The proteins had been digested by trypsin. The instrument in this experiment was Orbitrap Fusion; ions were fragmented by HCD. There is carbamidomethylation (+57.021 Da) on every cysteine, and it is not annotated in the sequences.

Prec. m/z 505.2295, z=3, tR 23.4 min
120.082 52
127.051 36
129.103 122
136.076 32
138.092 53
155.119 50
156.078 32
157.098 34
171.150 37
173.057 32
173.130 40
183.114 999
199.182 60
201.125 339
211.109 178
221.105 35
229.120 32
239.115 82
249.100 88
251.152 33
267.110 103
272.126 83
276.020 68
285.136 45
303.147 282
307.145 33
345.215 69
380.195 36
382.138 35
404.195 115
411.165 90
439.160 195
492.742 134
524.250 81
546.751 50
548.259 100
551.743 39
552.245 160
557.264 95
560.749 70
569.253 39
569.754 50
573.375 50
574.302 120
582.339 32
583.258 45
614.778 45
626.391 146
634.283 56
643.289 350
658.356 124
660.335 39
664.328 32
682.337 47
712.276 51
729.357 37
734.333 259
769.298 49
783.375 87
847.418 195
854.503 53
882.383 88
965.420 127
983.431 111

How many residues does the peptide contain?
13 residues in total.

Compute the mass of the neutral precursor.
The value is 1512.667 Da, the product of (m/z − 1.00728) and 3.

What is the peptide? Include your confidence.
EVGDEHICGLTHF
Assignment confidence: secure, 99%
Could also be: -

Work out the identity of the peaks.
120.082 Imm-F, 201.125 a2, 211.109 b2-H2O, 229.120 b2, 272.126 int. VGD, 285.136 y2-H2O, 303.147 y2, 380.195 int. EHI, 382.138 int. DEH, 404.195 y3, 439.160 int. GDEH, 492.742 y8++, 546.751 b10-H2O++, 548.259 y9-H2O++, 557.264 y9++, 574.302 y5, 614.778 y10++, 634.283 y11-H2O++, 643.289 y11++, 734.333 y6, 847.418 y7

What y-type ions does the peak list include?
y2, y3, y5, y6, y7, y8, y9, y10 and y11.

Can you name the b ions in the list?
b2.

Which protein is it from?
Exported protein (KsCSTR_04920, Q1Q090, Kuenenia stuttgartiensis), residues 236 to 248 (not unique: other genes encoding it, 1).

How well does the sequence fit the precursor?
Calculated m/z 505.2295 implies an error of 0.0 ppm.